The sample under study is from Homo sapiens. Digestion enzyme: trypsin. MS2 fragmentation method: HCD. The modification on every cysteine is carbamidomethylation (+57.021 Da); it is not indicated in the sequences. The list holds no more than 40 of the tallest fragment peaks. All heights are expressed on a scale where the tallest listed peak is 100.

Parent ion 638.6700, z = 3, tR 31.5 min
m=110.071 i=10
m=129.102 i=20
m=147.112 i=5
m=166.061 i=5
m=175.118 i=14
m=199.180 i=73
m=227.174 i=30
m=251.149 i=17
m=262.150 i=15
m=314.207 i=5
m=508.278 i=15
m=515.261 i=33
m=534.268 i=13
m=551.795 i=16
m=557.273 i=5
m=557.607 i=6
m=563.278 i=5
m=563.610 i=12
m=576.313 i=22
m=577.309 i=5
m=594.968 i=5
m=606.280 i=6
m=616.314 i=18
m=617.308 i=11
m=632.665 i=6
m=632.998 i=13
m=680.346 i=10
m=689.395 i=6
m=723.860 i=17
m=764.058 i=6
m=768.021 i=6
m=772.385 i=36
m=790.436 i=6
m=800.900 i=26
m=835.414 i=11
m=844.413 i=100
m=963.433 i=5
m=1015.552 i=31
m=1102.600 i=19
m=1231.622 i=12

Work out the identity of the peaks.
y1 = 175.118 | a2 = 199.180 | b2 = 227.174 | y2 = 262.150 | b3 = 314.207 | y9^2+ = 508.278 | y15^3+ = 534.268 | y10^2+ = 551.795 | y16^3+ = 563.278 | y5 = 576.313 | y11^2+ = 616.314 | precursor-H2O^3+ = 632.665 | precursor-NH3^3+ = 632.998 | y12^2+ = 680.346 | y6 = 689.395 | y13^2+ = 723.860 | y14^2+ = 772.385 | y7 = 790.436 | y15^2+ = 800.900 | y16-H2O^2+ = 835.414 | y16^2+ = 844.413 | y9 = 1015.552 | y11 = 1231.622

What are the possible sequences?
  LLSGPSQESPQTLGKESR, 99%